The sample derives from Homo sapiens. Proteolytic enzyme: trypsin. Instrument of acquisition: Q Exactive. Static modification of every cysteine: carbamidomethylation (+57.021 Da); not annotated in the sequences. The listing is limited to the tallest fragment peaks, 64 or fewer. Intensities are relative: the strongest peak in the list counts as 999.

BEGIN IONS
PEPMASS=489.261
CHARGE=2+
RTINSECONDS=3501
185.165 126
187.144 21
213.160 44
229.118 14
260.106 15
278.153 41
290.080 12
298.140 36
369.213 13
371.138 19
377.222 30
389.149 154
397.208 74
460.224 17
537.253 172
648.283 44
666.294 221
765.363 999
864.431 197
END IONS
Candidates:
#1 LVVECVMK - 0.99
Elemental formula: C42H76N10O12S2
Theoretical neutral mass: 976.5086 Da
Backbone bonds with an ion: 6 of 7
Species: Homo sapiens
Order taken from the database: M7-K8
Assigned peaks:
- y6, 765.363
- y5, 666.294
- y7, 864.431
- y4, 537.253
- internal-VEC, 389.149
- a2, 185.165
- b2, 213.160
- y5-18, 648.283
- y2, 278.153
- y3, 377.222
- internal-VEC-18, 371.138
- internal-CV, 260.106
- internal-VE, 229.118
- internal-EC, 290.080